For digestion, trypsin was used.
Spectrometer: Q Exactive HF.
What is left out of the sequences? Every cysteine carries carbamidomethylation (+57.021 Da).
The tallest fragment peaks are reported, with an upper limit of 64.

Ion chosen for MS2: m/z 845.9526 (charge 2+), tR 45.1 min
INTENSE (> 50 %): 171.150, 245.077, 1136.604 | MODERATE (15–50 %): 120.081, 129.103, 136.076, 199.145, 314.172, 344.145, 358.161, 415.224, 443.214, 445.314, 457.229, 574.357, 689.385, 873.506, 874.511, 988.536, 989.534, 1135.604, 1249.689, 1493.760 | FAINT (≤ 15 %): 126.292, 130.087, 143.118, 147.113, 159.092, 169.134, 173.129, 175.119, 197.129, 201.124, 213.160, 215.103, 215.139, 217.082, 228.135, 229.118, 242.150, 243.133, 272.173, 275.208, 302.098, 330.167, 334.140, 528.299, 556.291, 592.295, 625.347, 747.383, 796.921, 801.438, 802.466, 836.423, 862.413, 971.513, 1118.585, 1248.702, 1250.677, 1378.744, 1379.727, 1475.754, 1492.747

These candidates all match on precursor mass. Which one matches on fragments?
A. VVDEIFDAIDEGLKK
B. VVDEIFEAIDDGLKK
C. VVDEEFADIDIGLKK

A, sequence VVDEIFDAIDEGLKK. Matched b and y fragment ions: 13 for A, 11 for B and 8 for C.

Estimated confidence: 0.99
Identified fragments: 120.081 [F immonium] | 129.103 [y1-H2O+] | 130.087 [y1-NH3+] | 147.113 [y1+] | 171.150 [a2+] | 199.145 [b2+] | 201.124 [internal-ID-CO] | 215.103 [internal-VD] | 215.139 [internal-EI-CO] | 217.082 [internal-DE-CO] | 229.118 [internal-ID] | 243.133 [internal-EI] | 245.077 [internal-DE] | 275.208 [y2+] | 302.098 [internal-DEG] | 314.172 [b3+] | 334.140 [internal-FDA] | 344.145 [internal-VDE] | 358.161 [internal-DEI] | 443.214 [b4+] | 445.314 [y4+] | 457.229 [internal-VDEI] | 574.357 [y5+] | 689.385 [y6+] | 802.466 [y7+] | 873.506 [y8+] | 971.513 [y9-NH3+] | 988.536 [y9+] | 1118.585 [y10-NH3+] | 1135.604 [y10+] | 1492.747 [y13+]